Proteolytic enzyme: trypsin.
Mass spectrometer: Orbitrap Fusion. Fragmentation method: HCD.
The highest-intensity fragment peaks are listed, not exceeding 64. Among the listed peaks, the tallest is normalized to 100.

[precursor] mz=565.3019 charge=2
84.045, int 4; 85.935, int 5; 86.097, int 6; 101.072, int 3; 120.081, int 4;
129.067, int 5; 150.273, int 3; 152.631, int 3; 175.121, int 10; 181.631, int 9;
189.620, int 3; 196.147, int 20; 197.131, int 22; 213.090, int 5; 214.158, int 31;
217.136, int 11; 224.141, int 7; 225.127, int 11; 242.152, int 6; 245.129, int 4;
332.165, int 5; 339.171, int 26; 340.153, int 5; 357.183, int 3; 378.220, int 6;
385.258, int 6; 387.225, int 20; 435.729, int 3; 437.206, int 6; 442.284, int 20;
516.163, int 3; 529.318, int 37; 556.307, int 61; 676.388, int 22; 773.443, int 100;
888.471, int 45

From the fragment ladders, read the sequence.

In neutral form, the 2+ precursor at m/z 565.3019 has a mass of 1128.589 Da.

Reading from the C-terminal end, the y series starts at water plus a proton (19.018):
y1 175.121: +156.103 = R
y3 385.258: +210.137 = a gap, perhaps L/I + P
y4 442.284: +57.026 = G
y5 529.318: +87.034 = S
y6 676.388: +147.070 = F
y7 773.443: +97.055 = P
y8 888.471: +115.028 = D
Last y ion to MH+: 241.13 = a gap, perhaps L/I + Q

b ions, from the N-terminus, starting at a proton (1.007):
b2 242.152: +241.145 = a gap, perhaps L/I + Q
b3 357.183: +115.031 = D

So far the sequence reads [gap 241.145]DPFSG[gap 210.137]R, with masses in place of the unread parts.

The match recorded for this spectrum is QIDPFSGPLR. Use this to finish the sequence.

241.145: QI, 241.143 by calculation
210.137: PL, 210.137 by calculation
Whole peptide: calculated 1128.593 Da, measured 1128.589.

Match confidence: 0.99
Matched peaks: [(84.05, "imm. Q-NH3"), (86.10, "imm. L/I"), (101.07, "a1"), (120.08, "imm. F"), (175.12, "y1"), (213.09, "int(DP)"), (214.16, "a2"), (224.14, "b2-H2O"), (225.13, "b2-NH3"), (242.15, "b2"), (332.17, "int(PFS)"), (339.17, "b3-H2O"), (340.15, "b3-NH3"), (357.18, "b3"), (378.22, "y7-H2O++"), (385.26, "y3"), (387.23, "y7++"), (435.73, "y8-H2O++"), (437.21, "b4-NH3"), (442.28, "y4"), (529.32, "y5"), (556.31, "precursor-H2O++"), (676.39, "y6"), (773.44, "y7"), (888.47, "y8")]